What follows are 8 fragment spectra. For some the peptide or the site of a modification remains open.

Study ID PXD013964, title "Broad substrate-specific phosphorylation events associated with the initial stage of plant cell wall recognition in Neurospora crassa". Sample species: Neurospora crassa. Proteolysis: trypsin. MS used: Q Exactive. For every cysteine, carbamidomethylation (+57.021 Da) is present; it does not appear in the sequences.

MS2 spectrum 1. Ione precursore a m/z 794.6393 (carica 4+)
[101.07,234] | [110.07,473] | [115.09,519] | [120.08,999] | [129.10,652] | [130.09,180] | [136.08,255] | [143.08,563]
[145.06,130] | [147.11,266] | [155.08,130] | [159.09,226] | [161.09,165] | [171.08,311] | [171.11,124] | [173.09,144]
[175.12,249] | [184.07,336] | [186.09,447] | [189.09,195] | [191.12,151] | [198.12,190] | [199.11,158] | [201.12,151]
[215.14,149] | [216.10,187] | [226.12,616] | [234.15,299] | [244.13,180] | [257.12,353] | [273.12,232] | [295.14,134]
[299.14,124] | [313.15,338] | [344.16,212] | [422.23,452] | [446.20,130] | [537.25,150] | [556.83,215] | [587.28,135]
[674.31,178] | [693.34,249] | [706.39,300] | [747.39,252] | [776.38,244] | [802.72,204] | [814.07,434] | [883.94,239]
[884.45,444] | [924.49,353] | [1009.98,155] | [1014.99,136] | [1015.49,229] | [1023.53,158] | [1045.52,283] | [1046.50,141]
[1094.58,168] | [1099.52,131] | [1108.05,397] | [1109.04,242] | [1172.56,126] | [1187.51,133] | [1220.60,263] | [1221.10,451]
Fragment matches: 120.08 is imm. F, 129.10 is y1-H2O, 226.12 is b3-H2O, 143.08 is b2, 115.09 is a2, 110.07 is imm. H, 422.23 is y4, 1221.10 is y22^2 M+1, 186.09 is int(GQ), 884.45 is y16^2 M+1, 814.07 is y22^3, 1108.05 is y20^2, 257.12 is int(GQA), 313.15 is b4-H2O, 171.08 is int(TS-H2O), 234.15 is y2, 1045.52 is y11, 147.11 is y1, 1220.60 is y22^2, 747.39 is y7, 776.38 is y29^4, 883.94 is y16^2, 101.07 is imm. Q, 273.12 is int(SGQ), 1015.49 is y18^2 M+1, 159.09 is imm. W, 344.16 is int(SGQA), 189.09 is int(TS), 216.10 is int(QS), 130.09 is y1-NH3, 244.13 is b3, 674.31 is int(PQSVFD), 161.09 is int(TS-CO), 537.25 is y5, 173.09 is int(AT), 1046.50 is b11, 1014.99 is y18^2, 587.28 is b7, 1099.52 is y20-NH3^2, 155.08 is int(PG), 145.06 is int(SG), 299.14 is int(PGGS)
Best candidate: AATSGQAFPQSVFDHWERLPGGSPLDSTSK at M+2 85%

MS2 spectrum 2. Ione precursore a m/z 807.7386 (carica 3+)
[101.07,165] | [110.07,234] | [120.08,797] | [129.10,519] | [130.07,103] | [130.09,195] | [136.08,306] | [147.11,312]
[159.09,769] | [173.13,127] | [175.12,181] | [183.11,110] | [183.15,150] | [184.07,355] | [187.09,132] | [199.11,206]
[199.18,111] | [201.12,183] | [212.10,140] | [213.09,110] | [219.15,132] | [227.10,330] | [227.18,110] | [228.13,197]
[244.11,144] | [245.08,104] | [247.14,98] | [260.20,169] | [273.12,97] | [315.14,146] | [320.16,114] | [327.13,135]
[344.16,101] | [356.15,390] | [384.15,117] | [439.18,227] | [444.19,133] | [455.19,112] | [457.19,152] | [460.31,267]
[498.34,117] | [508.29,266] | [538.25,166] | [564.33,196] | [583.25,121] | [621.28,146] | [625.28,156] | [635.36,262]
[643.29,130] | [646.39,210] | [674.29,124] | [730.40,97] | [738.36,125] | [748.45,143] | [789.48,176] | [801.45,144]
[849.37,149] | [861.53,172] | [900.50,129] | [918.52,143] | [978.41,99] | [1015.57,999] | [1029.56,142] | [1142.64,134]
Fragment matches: 1015.57 is y9, 120.08 is imm. F, 159.09 is imm. W, 129.10 is y1-H2O, 356.15 is int(PEE), 147.11 is y1, 460.31 is y4, 508.29 is y9^2, 130.09 is y1-NH3, 789.48 is y7, 260.20 is y2, 101.07 is a2, 457.19 is int(PEET), 315.14 is b3, 918.52 is y8, 444.19 is b4, 643.29 is int(PEETVS), 900.50 is y8-H2O, 674.29 is b6-H2O, 344.16 is int(TGNA), 273.12 is int(TGN)
Best candidate: AGWETFEQTGNALPEETVSILK at M+1 80%; AGWETFEQTGN(deam)ALPEETVSILK 5%
Either deamidation, or the instrument picked a heavier isotope.

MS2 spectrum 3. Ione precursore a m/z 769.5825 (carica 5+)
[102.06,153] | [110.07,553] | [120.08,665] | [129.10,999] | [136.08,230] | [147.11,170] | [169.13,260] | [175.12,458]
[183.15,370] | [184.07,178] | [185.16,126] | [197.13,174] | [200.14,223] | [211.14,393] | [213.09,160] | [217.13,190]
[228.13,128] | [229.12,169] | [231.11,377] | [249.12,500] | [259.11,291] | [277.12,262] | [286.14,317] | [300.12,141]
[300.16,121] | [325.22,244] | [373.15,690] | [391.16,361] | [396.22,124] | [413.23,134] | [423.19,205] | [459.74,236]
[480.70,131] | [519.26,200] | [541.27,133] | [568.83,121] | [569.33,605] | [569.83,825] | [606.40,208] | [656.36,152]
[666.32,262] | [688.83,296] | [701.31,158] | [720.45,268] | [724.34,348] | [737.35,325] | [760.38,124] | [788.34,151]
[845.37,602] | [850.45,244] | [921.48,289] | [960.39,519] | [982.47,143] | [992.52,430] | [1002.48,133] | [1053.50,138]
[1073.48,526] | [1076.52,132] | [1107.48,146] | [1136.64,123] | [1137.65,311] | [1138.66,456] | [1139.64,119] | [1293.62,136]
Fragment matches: 373.15 is b3-H2O, 120.08 is imm. F, 845.37 is y7, 110.07 is imm. H, 1073.48 is y9, 960.39 is y8, 249.12 is a2, 175.12 is y1, 391.16 is b3, 286.14 is int(DAV), 259.11 is b2-H2O, 277.12 is b2, 325.22 is int(PVK), 606.40 is int(PVKPIA), 423.19 is y7^2, 701.31 is y5, 102.06 is a1, 788.34 is y6, 413.23 is y3, 480.70 is y8^2, 396.22 is int(PIAN)
Best candidate: EFNLPVKPIANPPLVSGTEHVEDDAVLDGSCQTHR at M+2 70%; EFNLPVKPIAN(deam)PPLVSGTEHVEDDAVLDGSCQTHR at M+1 20%
Either deamidation, or the instrument picked a heavier isotope.

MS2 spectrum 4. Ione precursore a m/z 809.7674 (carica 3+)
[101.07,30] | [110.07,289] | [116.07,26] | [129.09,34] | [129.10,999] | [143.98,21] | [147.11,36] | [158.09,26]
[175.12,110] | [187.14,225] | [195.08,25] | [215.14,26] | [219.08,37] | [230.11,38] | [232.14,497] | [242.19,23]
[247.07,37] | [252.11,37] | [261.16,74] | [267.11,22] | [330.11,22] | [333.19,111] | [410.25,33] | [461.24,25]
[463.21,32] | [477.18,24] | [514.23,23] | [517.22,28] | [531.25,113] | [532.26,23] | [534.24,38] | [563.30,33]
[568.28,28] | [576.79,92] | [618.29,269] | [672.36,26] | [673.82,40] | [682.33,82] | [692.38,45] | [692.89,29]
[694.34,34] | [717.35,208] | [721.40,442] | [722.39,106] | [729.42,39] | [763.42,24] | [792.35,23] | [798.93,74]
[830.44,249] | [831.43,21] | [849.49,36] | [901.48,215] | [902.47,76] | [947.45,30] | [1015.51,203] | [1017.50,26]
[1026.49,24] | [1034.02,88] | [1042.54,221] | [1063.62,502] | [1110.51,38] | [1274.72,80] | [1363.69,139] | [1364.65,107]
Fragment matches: 1063.62 is b10, 232.14 is y2, 110.07 is imm. H, 618.29 is y6, 830.44 is y8, 187.14 is a2, 1042.54 is y20^2, 901.48 is y9, 717.35 is y7, 1015.51 is y10, 1363.69 is y13, 531.25 is y5, 175.12 is y1, 576.79 is y11^2, 1034.02 is y20-NH3^2, 682.33 is y13^2, 1274.72 is b12, 798.93 is b15^2, 673.82 is y13-NH3^2, 534.24 is int(PNHNA), 252.11 is int(NH), 410.25 is int(PGVR), 463.21 is int(PNHN), 568.28 is y11-NH3^2, 215.14 is b2, 158.09 is y1-NH3, 763.42 is b14^2, 514.23 is y5-NH3, 242.19 is int(LK)
Best candidate: TLKPGVRPVDPNHNALVSPSDGR at M+1 99%

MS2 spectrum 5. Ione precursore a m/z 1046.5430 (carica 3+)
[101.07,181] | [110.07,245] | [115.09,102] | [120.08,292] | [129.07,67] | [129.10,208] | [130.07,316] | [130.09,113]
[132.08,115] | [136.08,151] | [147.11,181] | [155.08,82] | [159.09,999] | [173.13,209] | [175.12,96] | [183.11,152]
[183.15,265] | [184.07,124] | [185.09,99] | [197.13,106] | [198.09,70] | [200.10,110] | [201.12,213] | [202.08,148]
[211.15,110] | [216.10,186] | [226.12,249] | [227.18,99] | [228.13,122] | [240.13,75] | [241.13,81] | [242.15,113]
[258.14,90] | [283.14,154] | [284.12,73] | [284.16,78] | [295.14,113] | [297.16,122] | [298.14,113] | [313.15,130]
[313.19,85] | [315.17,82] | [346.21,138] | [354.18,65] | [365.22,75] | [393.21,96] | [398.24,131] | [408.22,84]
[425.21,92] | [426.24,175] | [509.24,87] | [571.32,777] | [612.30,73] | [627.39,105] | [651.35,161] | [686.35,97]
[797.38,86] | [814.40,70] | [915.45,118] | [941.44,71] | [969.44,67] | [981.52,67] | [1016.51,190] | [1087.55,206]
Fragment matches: 571.32 is y5, 120.08 is imm. F, 226.12 is int(PGA), 129.10 is y1-H2O, 1087.55 is y10, 1016.51 is y9, 216.10 is b3, 147.11 is y1, 101.07 is a2, 426.24 is b5, 651.35 is b8, 346.21 is y3, 398.24 is a5, 313.15 is b4, 297.16 is int(PQA), 915.45 is y8, 295.14 is b4-H2O, 130.09 is y1-NH3, 686.35 is y6, 425.21 is int(PQAQ), 258.14 is y2-NH3, 509.24 is int(PGAPAD), 797.38 is y7-NH3, 313.19 is int(LQA), 408.22 is b5-H2O, 240.13 is int(APA), 365.22 is int(PIPG), 284.12 is int(PAD), 814.40 is y7, 198.09 is b3-H2O, 129.07 is b2
Best candidate: GASPIPGAPADLSAGSFLQAQLATTQDPQAQK at M+1 85%

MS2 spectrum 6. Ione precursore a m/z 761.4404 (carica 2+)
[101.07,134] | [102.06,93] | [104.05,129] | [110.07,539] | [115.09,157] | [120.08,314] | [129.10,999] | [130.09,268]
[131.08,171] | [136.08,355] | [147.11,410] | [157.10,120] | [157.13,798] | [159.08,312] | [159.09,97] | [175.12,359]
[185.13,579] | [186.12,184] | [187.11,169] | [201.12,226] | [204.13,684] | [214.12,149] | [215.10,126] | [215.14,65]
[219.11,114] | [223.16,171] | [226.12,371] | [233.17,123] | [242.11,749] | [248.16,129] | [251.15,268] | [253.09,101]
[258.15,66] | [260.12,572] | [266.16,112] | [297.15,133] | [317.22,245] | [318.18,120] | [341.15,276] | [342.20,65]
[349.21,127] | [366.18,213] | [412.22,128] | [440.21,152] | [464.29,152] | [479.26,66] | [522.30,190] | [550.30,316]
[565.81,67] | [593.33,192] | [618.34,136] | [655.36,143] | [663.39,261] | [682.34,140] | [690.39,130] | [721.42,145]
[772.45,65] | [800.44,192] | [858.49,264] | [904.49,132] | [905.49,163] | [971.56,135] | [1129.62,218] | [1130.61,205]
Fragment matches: 129.10 is y1-H2O, 157.13 is a2, 204.13 is y2, 185.13 is b2, 110.07 is imm. H, 147.11 is y1, 550.30 is b5, 120.08 is imm. F, 130.09 is y1-NH3, 858.49 is y7, 663.39 is b6, 317.22 is y3, 366.18 is int(LDH), 593.33 is y5, 800.44 is b7, 522.30 is a5, 186.12 is y2-H2O, 187.11 is y2-NH3, 464.29 is y4, 721.42 is y6, 971.56 is y8, 318.18 is int(FLG), 102.06 is imm. E, 479.26 is int(LLDH), 342.20 is int(LLD), 772.45 is a7
Best candidate: ALLDHLHKEFLGK at M+1 99%

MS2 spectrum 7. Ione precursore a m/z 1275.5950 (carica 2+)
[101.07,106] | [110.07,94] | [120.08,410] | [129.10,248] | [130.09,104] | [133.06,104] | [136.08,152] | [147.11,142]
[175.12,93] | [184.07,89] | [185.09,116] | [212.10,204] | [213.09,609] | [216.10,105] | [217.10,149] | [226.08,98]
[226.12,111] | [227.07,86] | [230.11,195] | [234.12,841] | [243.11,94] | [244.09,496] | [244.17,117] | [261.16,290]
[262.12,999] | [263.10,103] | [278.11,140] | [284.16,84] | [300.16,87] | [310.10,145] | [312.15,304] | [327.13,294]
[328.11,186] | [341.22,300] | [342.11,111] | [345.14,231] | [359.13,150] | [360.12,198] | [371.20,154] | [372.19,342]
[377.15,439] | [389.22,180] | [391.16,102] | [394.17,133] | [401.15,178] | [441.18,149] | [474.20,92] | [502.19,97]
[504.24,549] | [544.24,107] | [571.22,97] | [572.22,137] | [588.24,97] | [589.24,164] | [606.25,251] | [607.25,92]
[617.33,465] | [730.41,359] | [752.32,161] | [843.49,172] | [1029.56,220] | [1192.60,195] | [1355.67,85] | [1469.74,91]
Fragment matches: 262.12 is b2, 234.12 is a2, 213.09 is int(PD), 504.24 is y4, 244.09 is int(DQ), 617.33 is y5, 377.15 is b3, 120.08 is imm. F, 730.41 is y6, 372.19 is y3-NH3, 312.15 is int(PDV), 327.13 is int(DQT-H2O), 261.16 is y2, 606.25 is b5, 129.10 is y1-H2O, 345.14 is int(DQT), 1029.56 is y9, 212.10 is int(QT-H2O), 360.12 is b3-NH3, 230.11 is int(QT), 389.22 is y3, 843.49 is y7, 589.24 is b5-H2O M+1, 371.20 is y3-H2O, 136.08 is imm. Y, 359.13 is b3-H2O, 441.18 is int(YNY), 147.11 is y1, 278.11 is int(YN), 185.09 is int(PD-CO), 101.07 is imm. Q, 216.10 is int(DQ-CO), 130.09 is y1-NH3, 263.10 is int(FD), 391.16 is int(FDQ), 588.24 is b5-H2O, 243.11 is int(QN), 1469.74 is y12, 300.16 is int(GEL)
Best candidate: NFDQTPDVYNYYGELLLDQNK at M+1 98%

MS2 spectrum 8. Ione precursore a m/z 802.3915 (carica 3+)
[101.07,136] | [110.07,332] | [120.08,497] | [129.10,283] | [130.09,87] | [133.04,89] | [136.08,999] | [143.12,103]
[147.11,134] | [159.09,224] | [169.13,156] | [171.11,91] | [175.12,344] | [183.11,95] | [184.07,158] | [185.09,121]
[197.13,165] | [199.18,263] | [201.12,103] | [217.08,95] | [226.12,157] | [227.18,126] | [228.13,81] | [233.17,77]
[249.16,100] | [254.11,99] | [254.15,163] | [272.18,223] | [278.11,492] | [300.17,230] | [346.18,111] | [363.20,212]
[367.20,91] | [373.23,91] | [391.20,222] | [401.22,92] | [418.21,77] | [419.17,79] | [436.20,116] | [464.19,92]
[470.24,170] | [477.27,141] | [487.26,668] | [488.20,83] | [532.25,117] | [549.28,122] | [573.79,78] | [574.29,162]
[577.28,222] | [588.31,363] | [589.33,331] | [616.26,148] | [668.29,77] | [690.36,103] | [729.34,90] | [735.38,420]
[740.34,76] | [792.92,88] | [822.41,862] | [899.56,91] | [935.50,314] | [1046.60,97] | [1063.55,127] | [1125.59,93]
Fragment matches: 136.08 is imm. Y, 822.41 is y7, 487.26 is y4, 120.08 is imm. F, 278.11 is b3, 735.38 is y6, 588.31 is y5, 175.12 is y1, 935.50 is y8, 300.17 is int(IW), 159.09 is imm. W, 272.18 is int(IW-CO), 577.28 is b5, 391.20 is b4, 363.20 is a4, 470.24 is y4-NH3, 226.12 is int(PQ), 616.26 is int(PSSSEQ), 101.07 is imm. Q, 1063.55 is y9, 549.28 is a5, 185.09 is int(PS), 346.18 is int(FTP), 690.36 is b6, 201.12 is int(LS), 217.08 is int(SE), 183.11 is int(LS-H2O), 488.20 is int(PSSSE)
Best candidate: GGYIWIYPSSSEQLSFTPQSR at M+2 99%